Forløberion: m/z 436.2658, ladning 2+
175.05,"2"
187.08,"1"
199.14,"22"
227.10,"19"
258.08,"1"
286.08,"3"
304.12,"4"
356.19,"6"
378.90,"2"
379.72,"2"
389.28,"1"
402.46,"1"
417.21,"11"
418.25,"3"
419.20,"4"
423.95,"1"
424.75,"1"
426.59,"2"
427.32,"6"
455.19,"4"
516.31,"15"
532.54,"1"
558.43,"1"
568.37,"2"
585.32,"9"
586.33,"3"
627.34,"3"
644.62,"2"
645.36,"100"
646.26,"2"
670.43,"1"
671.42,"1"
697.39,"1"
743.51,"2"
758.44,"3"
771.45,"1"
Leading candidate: LIEVLER (95%)
PTMs: none
Formula: C39H70N10O12
Calculated monoisotopic mass: 870.5175 Da
Explained intensity: 82%
Neutral mass: 870.517 Da
Order taken from the database: none
Ions assigned: 175.05 y1, 304.12 y2, 417.21 y3, 516.31 y4, 645.36 y5, 758.44 y6, 227.10 b2, 356.19 b3, 455.19 b4, 568.37 b5, 697.39 b6, 286.08 y2-H2O, 627.34 y5-H2O, 199.14 a2, 418.25 y3 isotope, 646.26 y5 isotope

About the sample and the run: Peptides were generated by digestion with trypsin. The mass spectrometer used was LTQ Orbitrap Velos, with CID as the fragmentation method. Fragment masses are of low resolution, good to about 0.5 m/z.